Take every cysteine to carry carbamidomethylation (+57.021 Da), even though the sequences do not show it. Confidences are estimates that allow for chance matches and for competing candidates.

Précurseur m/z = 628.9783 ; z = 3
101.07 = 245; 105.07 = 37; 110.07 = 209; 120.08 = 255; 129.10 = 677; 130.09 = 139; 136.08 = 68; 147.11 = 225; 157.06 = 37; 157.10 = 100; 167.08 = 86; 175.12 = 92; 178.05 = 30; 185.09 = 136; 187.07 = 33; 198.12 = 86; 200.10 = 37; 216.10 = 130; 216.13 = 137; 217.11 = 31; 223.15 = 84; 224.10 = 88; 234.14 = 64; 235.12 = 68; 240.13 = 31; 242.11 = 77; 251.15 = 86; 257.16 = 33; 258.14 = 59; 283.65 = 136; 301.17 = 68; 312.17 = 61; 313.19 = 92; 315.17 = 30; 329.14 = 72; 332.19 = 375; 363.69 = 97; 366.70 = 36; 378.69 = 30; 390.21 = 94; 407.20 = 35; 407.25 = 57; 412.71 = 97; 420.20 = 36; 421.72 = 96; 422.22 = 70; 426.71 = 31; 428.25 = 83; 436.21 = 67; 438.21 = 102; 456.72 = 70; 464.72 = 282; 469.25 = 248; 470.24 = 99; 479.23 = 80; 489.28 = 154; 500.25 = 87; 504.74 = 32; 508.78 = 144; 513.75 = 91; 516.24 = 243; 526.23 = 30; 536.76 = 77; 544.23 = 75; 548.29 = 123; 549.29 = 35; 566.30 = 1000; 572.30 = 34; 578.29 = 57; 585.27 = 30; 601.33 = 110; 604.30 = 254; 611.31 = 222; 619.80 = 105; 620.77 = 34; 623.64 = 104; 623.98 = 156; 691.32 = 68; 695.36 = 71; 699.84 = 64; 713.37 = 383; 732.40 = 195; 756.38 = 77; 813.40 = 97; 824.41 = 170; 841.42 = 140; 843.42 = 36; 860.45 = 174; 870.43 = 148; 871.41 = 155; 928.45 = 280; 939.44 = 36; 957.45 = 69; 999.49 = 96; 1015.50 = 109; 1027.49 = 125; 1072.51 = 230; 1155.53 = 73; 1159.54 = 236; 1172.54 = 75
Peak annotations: 147.11 = y1+ +K, 332.19 = y3+ +GQ, 469.25 = y4+ +H, 566.30 = y5+ +P, 283.65 = y5++, 713.37 = y6+ +F, 841.42 = y7+ +Q, 928.45 = y8+ +S, 1015.50 = y9+ +S, 1072.51 = y10+ +G, 536.76 = y10++, 1159.54 = y11+ +S, 516.24 = b6+, 315.17 = b7++ +L, 363.69 = b8++ +P, 813.40 = b9+ +S, 407.20 = b9++, 870.43 = b10+ +G, 957.45 = b11+ +S, 479.23 = b11++, 1172.54 = b13+ +SQ, 129.10 = y1-H2O+, 130.09 = y1-NH3+, 257.16 = y2-H2O+, 258.14 = y2-NH3+, 549.29 = y5-NH3+, 824.41 = y7-NH3+, 412.71 = y7-NH3++, 619.80 = y12-H2O++, 312.17 = b4-H2O+, 611.31 = b7-H2O+, 426.71 = b10-H2O++, 939.44 = b11-H2O+, 513.75 = b12-H2O++, 1155.53 = b13-NH3+, 699.84 = b15-H2O++, 157.10 = PS-CO internal, 167.08 = PS-H2O internal, 185.09 = PS internal, 187.07 = GQ(deam) internal, 198.12 = SK-H2O internal, 216.10 = SQ internal, 216.13 = SK internal, 224.10 = PSG-H2O internal, 235.12 = PH internal, 242.11 = PSG internal, 329.14 = PSGS internal, 420.20 = PHGQ internal, 428.25 = KGQ(deam)L internal, 544.23 = PSGSSQ internal, 101.07 = imm. Q, 110.07 = imm. H, 120.08 = imm. F
Best hit: GGSKGQ(deam)LPSGSSQFPHGQK
Confidence in the match: 0.99
Matched intensity: 66% | From protein: Semenogelin-2 (SEMG2, Q02383) | Residues: 26-44 | Neutral mass: 1883.913 Da | Order taken from the database: G1-Q6, G17-Q18

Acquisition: The sample comes from Homo sapiens. Sample details: material: ejaculated spermatozoa. Proteins were proteolysed with trypsin. Fragmented by HCD.